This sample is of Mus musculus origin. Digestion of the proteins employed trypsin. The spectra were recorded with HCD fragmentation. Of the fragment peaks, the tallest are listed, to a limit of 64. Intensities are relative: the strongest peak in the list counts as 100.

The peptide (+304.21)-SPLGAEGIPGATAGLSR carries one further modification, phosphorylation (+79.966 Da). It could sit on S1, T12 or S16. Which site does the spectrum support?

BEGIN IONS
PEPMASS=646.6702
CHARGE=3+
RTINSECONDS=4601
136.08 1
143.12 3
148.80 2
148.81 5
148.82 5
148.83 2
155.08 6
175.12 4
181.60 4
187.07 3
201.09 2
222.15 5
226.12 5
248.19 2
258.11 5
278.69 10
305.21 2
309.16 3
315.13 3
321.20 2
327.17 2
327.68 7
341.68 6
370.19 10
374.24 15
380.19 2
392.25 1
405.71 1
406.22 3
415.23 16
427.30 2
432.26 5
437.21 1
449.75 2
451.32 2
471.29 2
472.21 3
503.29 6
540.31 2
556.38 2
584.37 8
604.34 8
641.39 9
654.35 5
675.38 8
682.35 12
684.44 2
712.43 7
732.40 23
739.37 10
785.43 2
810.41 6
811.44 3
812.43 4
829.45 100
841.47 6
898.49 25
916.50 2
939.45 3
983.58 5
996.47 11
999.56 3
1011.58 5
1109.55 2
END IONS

What is seen for b3 at 682.35, y8 at 732.40 and y9 at 829.45 fits S1 and does not fit T12. A fit to y9^2 at 415.23, y8 at 732.40 and y9 at 829.45 is obtained with S1 and not with S16. The modified site is S1, giving (+304.21)-S(+79.97)PLGAEGIPGATAGLSR.

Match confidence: 99%
Annotation: 155.08 [internal-PG], 175.12 [y1], 187.07 [internal-EG], 201.09 [internal-AE], 226.12 [internal-PGA], 258.11 [internal-GAE], 305.21 [intact tag], 315.13 [internal-GAEG], 327.17 [internal-PGAT], 406.22 [y9-H2O^2], 415.23 [y9^2], 432.26 [y4], 471.29 [b2-H3PO4], 472.21 [b1], 503.29 [y5], 584.37 [b3-H3PO4], 604.34 [y6], 641.39 [b4-H3PO4], 654.35 [a3], 675.38 [y7], 682.35 [b3], 712.43 [b5-H3PO4], 732.40 [y8], 739.37 [b4], 810.41 [b5], 811.44 [y9-H2O], 812.43 [y9-NH3], 829.45 [y9], 841.47 [b6-H3PO4], 898.49 [b7-H3PO4], 939.45 [b6], 996.47 [b7], 999.56 [y11], 1011.58 [b8-H3PO4], 1109.55 [b8]